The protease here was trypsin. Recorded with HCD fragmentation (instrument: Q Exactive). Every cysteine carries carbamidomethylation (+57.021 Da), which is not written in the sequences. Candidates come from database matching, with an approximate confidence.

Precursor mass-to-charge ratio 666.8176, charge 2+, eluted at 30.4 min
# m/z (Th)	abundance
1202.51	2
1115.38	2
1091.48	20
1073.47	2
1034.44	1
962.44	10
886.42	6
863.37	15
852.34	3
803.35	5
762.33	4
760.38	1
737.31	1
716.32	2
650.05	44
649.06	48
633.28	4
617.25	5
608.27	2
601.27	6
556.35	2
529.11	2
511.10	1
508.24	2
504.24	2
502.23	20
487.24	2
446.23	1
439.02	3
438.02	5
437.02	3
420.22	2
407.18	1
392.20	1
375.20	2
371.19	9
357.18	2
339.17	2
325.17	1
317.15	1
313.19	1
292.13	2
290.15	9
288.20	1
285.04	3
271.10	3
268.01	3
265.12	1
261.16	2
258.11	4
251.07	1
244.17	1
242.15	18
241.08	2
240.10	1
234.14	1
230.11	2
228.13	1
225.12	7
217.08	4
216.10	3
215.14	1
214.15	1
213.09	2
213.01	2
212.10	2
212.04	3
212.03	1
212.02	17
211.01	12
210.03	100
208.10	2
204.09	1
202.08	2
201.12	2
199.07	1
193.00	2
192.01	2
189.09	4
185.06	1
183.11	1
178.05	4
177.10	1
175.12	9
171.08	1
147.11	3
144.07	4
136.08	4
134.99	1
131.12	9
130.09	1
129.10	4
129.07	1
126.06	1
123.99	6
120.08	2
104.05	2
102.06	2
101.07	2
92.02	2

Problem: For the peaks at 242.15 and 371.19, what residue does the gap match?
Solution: Gap: 129.04 | Match: glutamate (E) | Residue mass: 129.04

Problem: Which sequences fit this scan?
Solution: IQEVTEEEAER - secure, 99%

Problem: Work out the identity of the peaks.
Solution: 101.07 -> immonium Q, 102.06 -> immonium E, 175.12 -> y1+, 214.15 -> a2+, 225.12 -> b2-NH3+, 242.15 -> b2+, 317.15 -> y5++, 339.17 -> int. QEV-H2O, 357.18 -> int. QEV, 371.19 -> b3+, 375.20 -> y3+, 504.24 -> y4+, 601.27 -> y10-H2O++, 633.28 -> y5+, 762.33 -> y6+, 863.37 -> y7+, 962.44 -> y8+, 1073.47 -> y9-H2O+, 1091.48 -> y9+, 1202.51 -> y10-NH3+

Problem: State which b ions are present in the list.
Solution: b2 and b3.

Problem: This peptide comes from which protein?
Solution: Nuclear migration protein nudC (PLOB_00000234, A0ABN8MTR5), residues 96 to 106.

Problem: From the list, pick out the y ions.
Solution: y1, y3, y4, y5, y6, y7, y8 and y9.